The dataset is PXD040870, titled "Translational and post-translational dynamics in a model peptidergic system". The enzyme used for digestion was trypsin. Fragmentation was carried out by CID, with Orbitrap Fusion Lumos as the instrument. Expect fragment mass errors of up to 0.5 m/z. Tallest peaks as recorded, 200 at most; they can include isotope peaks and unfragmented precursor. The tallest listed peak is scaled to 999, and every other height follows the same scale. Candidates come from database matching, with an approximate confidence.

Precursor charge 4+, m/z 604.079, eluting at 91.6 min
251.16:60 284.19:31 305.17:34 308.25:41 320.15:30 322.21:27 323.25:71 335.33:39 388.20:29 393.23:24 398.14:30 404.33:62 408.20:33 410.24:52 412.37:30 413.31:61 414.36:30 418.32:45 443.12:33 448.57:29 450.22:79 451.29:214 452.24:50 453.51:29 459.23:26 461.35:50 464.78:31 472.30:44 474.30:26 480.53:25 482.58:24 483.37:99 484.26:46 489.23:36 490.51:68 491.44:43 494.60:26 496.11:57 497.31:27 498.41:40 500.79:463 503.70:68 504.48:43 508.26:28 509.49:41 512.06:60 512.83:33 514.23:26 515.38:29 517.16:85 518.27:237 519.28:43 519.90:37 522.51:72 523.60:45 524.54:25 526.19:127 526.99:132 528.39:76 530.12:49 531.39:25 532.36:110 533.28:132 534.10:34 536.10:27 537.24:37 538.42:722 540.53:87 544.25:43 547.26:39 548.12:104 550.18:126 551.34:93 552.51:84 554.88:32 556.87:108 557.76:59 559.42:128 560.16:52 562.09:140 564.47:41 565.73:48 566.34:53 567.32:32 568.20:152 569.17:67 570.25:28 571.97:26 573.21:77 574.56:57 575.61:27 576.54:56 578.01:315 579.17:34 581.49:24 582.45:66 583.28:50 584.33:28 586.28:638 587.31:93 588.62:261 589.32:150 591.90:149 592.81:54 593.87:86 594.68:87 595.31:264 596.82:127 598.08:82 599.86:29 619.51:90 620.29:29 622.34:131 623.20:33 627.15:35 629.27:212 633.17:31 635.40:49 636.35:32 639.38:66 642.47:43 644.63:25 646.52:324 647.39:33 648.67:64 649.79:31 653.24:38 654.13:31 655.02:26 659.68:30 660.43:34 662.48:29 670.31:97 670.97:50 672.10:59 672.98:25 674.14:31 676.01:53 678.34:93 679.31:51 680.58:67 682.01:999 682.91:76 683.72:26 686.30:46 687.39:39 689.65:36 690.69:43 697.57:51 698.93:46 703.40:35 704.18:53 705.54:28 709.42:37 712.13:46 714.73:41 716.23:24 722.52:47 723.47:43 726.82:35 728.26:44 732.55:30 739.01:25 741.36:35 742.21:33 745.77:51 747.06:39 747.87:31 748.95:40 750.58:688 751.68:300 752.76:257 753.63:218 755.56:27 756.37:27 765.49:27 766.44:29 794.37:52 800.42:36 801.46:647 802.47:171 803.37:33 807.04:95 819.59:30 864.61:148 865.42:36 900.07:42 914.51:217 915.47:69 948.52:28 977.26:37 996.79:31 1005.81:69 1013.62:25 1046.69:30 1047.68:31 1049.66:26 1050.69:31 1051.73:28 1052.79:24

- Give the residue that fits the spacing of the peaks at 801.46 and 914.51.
  The difference is 113.05, which corresponds to leucine or isoleucine (L/I), residue mass 113.08.

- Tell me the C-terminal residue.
  Arginine (R)

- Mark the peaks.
  * 388.20 = y4
* 500.79 = y14^3+
* 518.27 = b3
* 519.28 = b3 iso1
* 526.19 = b8^2+
* 532.36 = y10^2+
* 538.42 = y15^3+
* 562.09 = b9^2+
* 589.32 = y11^2+
* 619.51 = b10^2+
* 622.34 = y6
* 623.20 = y6 iso1
* 646.52 = y12^2+
* 682.01 = y13^2+
* 750.58 = y14^2+
* 794.37 = y8
* 801.46 = b6
* 802.47 = b6 iso1
* 807.04 = y15^2+
* 864.61 = y16^2+
* 914.51 = b7
* 915.47 = b7 iso1

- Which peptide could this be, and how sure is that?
  [TMTpro]-VGGPADLHADLLRGDSFVGGR, probability 0.99

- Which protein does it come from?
  Succinate-semialdehyde dehydrogenase, mitochondrial (Aldh5a1, P51650), residues 36 to 56.

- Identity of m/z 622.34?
  m/z: 622.34 | Ion: y6 | Description: the last 6 residues (SFVGGR), charge 1+

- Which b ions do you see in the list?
  b3, b6, b7, b8, b9 and b10.

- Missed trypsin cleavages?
  1; cleavage was missed after R13.